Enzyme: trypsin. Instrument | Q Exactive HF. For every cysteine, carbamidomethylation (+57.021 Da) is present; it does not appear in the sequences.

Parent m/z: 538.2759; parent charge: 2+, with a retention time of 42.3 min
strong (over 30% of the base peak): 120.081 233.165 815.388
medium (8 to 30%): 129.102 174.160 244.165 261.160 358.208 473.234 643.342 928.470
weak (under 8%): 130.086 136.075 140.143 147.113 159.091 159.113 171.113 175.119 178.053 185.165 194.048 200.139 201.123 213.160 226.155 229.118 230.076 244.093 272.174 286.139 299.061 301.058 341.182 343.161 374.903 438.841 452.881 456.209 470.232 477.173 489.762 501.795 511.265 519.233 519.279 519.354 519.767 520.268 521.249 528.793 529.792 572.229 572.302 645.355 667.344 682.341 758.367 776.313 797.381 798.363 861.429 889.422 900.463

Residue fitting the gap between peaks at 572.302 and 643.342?
The difference is 71.040, which corresponds to alanine (A), residue mass 71.037.

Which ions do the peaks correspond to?
147.113: y1
244.165: y2
358.208: y3
473.234: y4
572.302: y5
643.342: y6
758.367: y7
815.388: y8
928.470: y9
261.160: b2
129.102: y1-18
130.086: y1-17
226.155: y2-18
341.182: y3-17
456.209: y4-17
797.381: y8-18
798.363: y8-17
233.165: a2
171.113: internal LG
230.076: internal DN
244.093: internal GDA
286.139: internal LGD
343.161: internal GDAV
120.081: Imm-F

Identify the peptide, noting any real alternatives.
1) FLGDAVDNPK, probability 99%

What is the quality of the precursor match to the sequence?
Compared with the calculated m/z (538.2746), the error amounts to +2.5 ppm.

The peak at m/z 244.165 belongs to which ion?
Peak at m/z 244.165, assigned y2: the last 2 residues (PK), charge 1+.